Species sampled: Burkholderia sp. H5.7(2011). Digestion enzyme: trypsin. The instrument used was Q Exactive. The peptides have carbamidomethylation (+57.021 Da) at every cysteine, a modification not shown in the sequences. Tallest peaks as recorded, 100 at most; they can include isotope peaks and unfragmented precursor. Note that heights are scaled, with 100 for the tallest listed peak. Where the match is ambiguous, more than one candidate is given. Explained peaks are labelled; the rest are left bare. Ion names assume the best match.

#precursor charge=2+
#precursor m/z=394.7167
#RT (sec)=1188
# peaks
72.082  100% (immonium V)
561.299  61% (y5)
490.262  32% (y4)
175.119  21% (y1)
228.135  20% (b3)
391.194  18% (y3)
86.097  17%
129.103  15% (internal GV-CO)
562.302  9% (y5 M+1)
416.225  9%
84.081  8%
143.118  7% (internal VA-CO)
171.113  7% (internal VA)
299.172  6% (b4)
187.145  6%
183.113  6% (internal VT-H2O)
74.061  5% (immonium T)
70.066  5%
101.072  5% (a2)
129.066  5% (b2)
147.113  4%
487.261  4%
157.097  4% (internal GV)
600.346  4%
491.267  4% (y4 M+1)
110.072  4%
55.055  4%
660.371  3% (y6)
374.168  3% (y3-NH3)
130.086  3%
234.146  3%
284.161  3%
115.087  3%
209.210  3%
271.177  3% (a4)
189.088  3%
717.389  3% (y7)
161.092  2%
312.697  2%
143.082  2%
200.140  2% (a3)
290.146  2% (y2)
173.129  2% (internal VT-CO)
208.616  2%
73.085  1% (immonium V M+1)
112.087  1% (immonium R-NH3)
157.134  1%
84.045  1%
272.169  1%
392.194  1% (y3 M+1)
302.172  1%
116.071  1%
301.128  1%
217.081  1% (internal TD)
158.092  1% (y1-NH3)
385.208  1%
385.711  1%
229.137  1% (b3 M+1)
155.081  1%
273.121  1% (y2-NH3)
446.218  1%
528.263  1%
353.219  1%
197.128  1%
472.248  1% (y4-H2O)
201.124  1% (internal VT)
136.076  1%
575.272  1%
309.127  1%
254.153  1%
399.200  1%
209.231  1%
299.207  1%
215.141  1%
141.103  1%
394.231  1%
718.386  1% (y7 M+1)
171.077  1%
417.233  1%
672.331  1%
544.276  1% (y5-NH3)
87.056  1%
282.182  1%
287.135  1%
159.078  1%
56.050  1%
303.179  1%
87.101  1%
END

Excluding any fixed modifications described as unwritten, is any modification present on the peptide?
No, nothing to report.

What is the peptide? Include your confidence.
AGVAVTDR
Assignment confidence: 0.99
Probably mixed in: TSLAPGSR (2+), giving b2 189.09, b3 302.17, y4 416.23, y5 487.26, y6 600.35